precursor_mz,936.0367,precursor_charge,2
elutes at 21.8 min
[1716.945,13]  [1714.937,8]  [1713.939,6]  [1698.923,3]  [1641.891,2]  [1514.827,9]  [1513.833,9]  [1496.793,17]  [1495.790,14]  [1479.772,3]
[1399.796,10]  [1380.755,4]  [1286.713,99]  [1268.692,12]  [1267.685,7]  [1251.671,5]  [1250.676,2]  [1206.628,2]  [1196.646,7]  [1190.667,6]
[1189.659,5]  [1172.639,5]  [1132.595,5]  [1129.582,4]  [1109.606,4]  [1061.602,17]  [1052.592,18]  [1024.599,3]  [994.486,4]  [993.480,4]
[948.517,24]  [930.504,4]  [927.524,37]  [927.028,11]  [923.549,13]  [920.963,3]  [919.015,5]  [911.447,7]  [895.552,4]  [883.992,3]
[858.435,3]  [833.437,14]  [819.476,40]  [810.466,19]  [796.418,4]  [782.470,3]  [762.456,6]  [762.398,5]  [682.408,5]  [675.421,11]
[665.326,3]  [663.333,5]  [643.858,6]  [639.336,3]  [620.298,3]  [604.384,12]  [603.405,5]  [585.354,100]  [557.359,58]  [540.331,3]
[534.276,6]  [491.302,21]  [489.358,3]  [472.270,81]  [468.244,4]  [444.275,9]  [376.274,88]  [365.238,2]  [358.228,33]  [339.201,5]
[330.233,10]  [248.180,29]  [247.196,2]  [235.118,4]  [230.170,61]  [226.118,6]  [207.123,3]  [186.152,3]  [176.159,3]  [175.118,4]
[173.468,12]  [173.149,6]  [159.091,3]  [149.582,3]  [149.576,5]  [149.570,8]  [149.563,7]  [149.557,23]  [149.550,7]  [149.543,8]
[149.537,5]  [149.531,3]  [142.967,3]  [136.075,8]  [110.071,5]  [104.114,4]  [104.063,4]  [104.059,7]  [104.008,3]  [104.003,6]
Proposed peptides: {"[TMT6plex]-QNLPQLEGSAIDK[TMT6plex]": "firm, 99%"}
Modified residues: a TMT 6/10/11-plex tag on the N-terminus and a TMT 6/10/11-plex tag on K13; Elemental formula: C76[13C]8H141N19[15N]2O26; Theoretical neutral mass: 1870.0566 Da; Error: +1.2 ppm; Protein: Transketolase (CTHT_0066780, G0SGL7); Location: 528-540; Species: Chaetomium thermophilum; Residues the ladder does not order: none
Fragment matches:
- int(PQ), 226.118
- tag ion, 230.170
- a1, 330.233
- int(LPQ), 339.201
- b1, 358.228
- y1, 376.274
- a2, 444.275
- int(PQLE), 468.244
- b2, 472.270
- y2, 491.302
- a3, 557.359
- b3, 585.354
- y3, 604.384
- y10²⁺, 643.858
- y4, 675.421
- b4, 682.408
- y5, 762.456
- a5, 782.470
- b5, 810.466
- y6, 819.476
- a6, 895.552
- b6, 923.549
- parent-H2O²⁺, 927.028
- parent-NH3²⁺, 927.524
- y7-H2O, 930.504
- y7, 948.517
- a7, 1024.599
- b7, 1052.592
- y8, 1061.602
- b8, 1109.606
- y9-NH3, 1172.639
- y9, 1189.659
- y9+i, 1190.667
- b9, 1196.646
- b10, 1267.685
- y10-H2O, 1268.692
- y10, 1286.713
- b11, 1380.755
- y11, 1399.796
- b12, 1495.790
- b12+i, 1496.793
- y12, 1513.833
- y12+i, 1514.827

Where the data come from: Organism: Thermochaetoides thermophila. Conditions of this sample: strain: CGMCC 3.17990; material: mycelium; medium: CCM medium; time: 3 days growth; temperature: 30, 50 and 55 °C mixed in one TMT set; fraction: 17. For digestion, trypsin was used. Instrument: Q Exactive Plus, HCD.